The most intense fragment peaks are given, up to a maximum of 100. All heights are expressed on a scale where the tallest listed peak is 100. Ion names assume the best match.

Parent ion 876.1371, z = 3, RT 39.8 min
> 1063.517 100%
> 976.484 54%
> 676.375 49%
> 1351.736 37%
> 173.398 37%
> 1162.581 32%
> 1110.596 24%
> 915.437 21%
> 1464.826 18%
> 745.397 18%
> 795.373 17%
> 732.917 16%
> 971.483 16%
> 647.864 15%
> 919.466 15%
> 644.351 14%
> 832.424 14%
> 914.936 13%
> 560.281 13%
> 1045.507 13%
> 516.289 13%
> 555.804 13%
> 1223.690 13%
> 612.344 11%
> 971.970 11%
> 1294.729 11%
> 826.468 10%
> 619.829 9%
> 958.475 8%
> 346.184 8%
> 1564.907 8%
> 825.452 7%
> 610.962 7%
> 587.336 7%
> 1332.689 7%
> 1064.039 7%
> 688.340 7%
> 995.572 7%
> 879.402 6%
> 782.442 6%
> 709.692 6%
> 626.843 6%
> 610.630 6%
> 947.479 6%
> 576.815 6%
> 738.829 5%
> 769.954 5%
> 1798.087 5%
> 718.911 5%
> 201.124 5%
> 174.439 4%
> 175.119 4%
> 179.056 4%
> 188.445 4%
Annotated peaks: 175.119 = y1, 346.184 = y3, 516.289 = y5, 644.351 = y7, 745.397 = y8, 832.424 = y9, 919.466 = y10, 976.484 = y11, 1063.517 = y12, 1162.581 = y13, 1332.689 = y15, 995.572 = b9, 1110.596 = b10, 555.804 = b10++, 1223.690 = b11, 612.344 = b11++, 1294.729 = b12, 647.864 = b12++, 1351.736 = b13, 676.375 = b13++, 1464.826 = b14, 732.917 = b14++, 782.442 = b15++, 958.475 = y11-H2O, 1045.507 = y12-H2O
Suggested sequence: LVYAHIQVADIAGLVSGSSTGAGLGNR
Confidence: very high
Calculated monoisotopic mass: 2625.3875 Da | Precursor mass error: +0.8 ppm | Matched intensity: 66% | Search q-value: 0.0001 | From protein: Ribosome-binding ATPase YchF (ychF, A0A0D8FXZ4) | Position in protein: 62-88 | Protein's organism: Ferrimicrobium acidiphilum | Measured neutral mass: 2625.389 Da

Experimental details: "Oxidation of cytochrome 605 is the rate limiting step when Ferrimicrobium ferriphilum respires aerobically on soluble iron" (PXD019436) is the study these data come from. Material from Ferrimicrobium acidiphilum DSM 19497 was analysed. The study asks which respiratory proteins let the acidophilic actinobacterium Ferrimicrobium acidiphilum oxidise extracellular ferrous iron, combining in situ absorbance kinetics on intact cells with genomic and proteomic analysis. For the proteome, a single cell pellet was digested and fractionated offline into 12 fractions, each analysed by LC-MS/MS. Experimental condition: run type: fraction series; strain: DSM 19497; material: cells; fraction: basic reverse phase fraction 06. Enzyme: trypsin. The instrument in this experiment was Orbitrap Fusion; ions were fragmented by HCD.